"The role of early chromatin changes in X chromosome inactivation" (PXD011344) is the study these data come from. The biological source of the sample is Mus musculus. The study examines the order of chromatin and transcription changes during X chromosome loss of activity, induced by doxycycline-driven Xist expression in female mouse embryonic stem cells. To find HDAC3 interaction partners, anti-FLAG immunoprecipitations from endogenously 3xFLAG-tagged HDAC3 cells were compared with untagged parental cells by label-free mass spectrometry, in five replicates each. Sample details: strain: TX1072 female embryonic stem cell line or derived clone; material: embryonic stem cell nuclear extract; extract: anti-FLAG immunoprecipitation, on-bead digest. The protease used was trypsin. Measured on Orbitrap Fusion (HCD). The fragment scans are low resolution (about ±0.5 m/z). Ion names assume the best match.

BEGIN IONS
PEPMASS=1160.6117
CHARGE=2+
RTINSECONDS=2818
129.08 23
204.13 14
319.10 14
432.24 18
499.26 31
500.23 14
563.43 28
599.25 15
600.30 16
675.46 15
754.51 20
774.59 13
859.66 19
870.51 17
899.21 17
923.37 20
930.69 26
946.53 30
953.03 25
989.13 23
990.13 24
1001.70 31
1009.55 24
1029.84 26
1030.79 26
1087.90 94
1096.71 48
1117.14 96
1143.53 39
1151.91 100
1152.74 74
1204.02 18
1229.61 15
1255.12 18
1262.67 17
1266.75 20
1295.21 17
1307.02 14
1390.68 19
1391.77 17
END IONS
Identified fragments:
mz,ion
1151.91,precursor-H2O 2+
1087.90,b21 2+
1001.70,b19 2+
946.53,b8
930.69,y10
129.08,y1-H2O
1390.68,b12
859.66,y9
432.24,y4
1391.77,b12 isotope
675.46,y7
319.10,y3
Best hit: LREYEAALNSKDAALATALGDK, strong, 90%
Modifications: none | Formula: C100H166N28O35 | Theoretical neutral mass: 2319.2070 Da | Bond coverage: 7 of 21 | Protein's organism: Mus musculus | Order not fixed by the main ion series: L1-L8, N9-D12, A14-L15, A16-A18, G20-D21